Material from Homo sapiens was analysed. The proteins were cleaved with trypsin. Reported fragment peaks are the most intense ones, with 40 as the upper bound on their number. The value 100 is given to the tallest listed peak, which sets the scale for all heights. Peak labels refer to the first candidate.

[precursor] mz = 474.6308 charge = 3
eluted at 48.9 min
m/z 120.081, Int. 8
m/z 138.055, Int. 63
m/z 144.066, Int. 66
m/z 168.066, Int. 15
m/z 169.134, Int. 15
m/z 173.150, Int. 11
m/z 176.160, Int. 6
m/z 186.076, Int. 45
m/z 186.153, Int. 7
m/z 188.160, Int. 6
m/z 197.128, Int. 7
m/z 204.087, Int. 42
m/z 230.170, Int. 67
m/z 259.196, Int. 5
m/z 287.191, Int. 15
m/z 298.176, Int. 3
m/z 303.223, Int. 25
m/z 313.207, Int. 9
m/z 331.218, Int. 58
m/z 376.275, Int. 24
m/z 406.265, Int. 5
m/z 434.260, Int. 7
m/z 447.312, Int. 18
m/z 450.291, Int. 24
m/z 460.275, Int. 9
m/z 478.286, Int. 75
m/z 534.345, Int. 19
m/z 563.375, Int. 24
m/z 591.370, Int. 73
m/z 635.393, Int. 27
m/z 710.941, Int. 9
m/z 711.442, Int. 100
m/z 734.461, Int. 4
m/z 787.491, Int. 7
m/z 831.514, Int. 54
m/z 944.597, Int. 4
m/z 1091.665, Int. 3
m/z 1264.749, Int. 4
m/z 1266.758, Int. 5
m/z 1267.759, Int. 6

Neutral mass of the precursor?
It comes to 1420.871 Da, via (m/z − 1.00728) × 3.

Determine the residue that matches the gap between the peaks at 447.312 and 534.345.
That is a gap of 87.033, so it matches serine (S) (residue mass 87.032).

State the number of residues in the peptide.
The peptide is 9 residues long.

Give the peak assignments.
  711.44 precursor(2+)
  478.29 b2
  591.37 b3
  230.17 cleaved tag
  331.22 b1
  831.51 y6
  635.39 y4
  303.22 a1
  563.38 a3
  376.28 y1
  450.29 a2
  534.35 y3
  447.31 y2
  169.13 PV-CO internal
  460.28 b2-H2O
  120.08 imm. F
  197.13 PV internal
  787.49 b5
  734.46 y5
  944.60 y7
  298.18 PVT internal
  1091.67 y8

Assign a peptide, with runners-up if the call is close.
{"[TMT6plex]-TFIPVTSAK[TMT6plex]": "99%"}